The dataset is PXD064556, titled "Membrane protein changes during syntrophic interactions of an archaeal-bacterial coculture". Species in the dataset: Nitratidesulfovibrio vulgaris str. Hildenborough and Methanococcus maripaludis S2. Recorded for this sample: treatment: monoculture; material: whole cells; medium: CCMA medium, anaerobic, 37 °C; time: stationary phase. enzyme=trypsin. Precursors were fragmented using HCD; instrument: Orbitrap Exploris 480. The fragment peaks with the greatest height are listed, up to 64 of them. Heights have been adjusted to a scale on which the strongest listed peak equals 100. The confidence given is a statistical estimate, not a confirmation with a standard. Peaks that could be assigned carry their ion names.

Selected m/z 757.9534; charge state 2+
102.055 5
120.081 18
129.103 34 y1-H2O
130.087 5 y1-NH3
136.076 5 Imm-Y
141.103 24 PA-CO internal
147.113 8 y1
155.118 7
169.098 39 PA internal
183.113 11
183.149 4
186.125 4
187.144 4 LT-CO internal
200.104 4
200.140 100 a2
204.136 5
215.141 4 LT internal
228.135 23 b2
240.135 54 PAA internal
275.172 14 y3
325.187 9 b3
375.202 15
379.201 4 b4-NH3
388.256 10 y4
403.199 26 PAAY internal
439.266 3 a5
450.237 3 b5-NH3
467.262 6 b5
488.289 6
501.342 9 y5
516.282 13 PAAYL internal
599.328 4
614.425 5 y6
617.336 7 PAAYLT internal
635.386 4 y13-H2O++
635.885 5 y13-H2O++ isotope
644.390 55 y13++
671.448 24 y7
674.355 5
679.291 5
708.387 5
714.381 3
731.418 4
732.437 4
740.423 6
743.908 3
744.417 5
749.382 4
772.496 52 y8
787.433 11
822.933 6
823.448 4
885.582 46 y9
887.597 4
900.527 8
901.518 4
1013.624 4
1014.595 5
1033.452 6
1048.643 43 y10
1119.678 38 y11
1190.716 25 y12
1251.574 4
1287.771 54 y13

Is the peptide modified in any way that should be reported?
No, there is none to report.

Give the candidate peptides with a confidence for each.
NLPAAYLTGLLLGAK
Confidence: almost certain, 98%

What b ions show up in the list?
b2, b3 and b5.

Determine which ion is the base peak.
The peak at m/z 200.140 belongs to a2, i.e. the first 2 residues (NL), charge 1+, minus CO.